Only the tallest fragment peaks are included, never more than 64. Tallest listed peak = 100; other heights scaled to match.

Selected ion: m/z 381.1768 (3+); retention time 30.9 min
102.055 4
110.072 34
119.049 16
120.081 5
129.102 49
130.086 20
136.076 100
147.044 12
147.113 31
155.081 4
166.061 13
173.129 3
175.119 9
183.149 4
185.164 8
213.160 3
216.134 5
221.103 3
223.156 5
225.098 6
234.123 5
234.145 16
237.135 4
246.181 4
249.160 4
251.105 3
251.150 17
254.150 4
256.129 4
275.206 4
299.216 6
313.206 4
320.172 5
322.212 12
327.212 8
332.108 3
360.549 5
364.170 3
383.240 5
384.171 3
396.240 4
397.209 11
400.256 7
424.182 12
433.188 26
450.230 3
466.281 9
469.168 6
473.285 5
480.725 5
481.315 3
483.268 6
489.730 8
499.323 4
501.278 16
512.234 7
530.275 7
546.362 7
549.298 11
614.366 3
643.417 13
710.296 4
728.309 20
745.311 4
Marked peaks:
y1	147.113
y2	234.145
y3	397.209
y4	512.234
y6	728.309
y7^2+	433.188
y8^2+	489.730
b6	745.311
y1-18	129.102
y1-17	130.086
y2-18	216.134
y6-18	710.296
y7-18^2+	424.182
y8-18^2+	480.725
a2	249.160
int IH-28	223.156
int HS	225.098
int YS	251.105
int IH	251.150
int SED	332.108
int HSED	469.168
Imm-E	102.055
Imm-H	110.072
Imm-Y	136.076
Likeliest peptide: YIHSEDYSK
Certainty: 0.99
Also possible: none found
PTMs: none | Molecular formula: C51H72N12O18 | Monoisotopic mass: 1140.5088 Da | Mass error: -0.2 ppm | Bond coverage: 7 of 8 | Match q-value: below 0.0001 | Taxon: Mus musculus | Neutral mass: 1140.509 Da | Order taken from the database: S4-E5
Another precursor seems to contribute: RGISSIM[Oxidation]HVK, 3+, precursor 381.88. Ions: y2 246.181, b3 327.212, y3 383.240, b5 501.278, y4 530.275, b6 614.366

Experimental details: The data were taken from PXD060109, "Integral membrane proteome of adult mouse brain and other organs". The material is from Mus musculus. Sample details: genotype: wild type; material: kidney; extract: integral membrane fraction (carbonate-extracted); time: adult. Proteolytic enzyme: trypsin.